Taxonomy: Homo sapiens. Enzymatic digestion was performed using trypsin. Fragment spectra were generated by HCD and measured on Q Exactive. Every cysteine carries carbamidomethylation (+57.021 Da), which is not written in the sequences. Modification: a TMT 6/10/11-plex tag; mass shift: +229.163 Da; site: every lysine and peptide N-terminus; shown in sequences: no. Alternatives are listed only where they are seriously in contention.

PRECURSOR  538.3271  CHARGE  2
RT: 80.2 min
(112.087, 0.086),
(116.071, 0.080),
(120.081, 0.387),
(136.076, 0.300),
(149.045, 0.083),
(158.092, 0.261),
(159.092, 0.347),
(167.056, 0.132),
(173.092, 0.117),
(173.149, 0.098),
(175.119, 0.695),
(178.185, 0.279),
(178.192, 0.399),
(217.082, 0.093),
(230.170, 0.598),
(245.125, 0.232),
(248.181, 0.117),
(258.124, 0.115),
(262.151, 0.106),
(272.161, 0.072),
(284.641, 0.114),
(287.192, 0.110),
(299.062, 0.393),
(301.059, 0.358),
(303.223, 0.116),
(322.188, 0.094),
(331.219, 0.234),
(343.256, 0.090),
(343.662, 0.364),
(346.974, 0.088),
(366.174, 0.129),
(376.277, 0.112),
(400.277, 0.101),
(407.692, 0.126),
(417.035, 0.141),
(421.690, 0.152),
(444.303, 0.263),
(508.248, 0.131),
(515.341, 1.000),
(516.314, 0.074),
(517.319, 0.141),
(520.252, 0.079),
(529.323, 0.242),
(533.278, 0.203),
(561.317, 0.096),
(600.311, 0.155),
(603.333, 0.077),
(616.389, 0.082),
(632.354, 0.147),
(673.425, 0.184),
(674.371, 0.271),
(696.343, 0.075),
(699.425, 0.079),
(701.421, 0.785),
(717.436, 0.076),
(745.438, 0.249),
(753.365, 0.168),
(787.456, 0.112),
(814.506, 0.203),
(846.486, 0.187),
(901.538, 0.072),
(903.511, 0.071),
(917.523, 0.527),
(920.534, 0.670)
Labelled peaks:
- 515.34: b3+
- 701.42: b4+
- 175.12: y1+
- 230.17: whole tag
- 159.09: W immonium
- 444.30: b2+
- 158.09: y1-NH3+
- 745.44: y6+
- 529.32: prec-H2O++
- 331.22: b1+
- 245.13: y2-NH3+
- 814.51: b5+
- 673.43: a4+
- 632.35: y5+
- 303.22: a1+
- 262.15: y2+
- 561.32: y4+
- 112.09: R-NH3 immonium
- 901.54: b6+
Assignment: TLAWISR
Assignment confidence: confident, 99%
Molecular formula: C47[13C]4H83N12[15N]O12; Error: +0.7 ppm; Intensity explained: 43%; Bonds covered: 6 of 6; Protein: Galectin-12 (LGALS12, Q96DT0); Protein positions: 262-268; Measured neutral mass: 1074.640 Da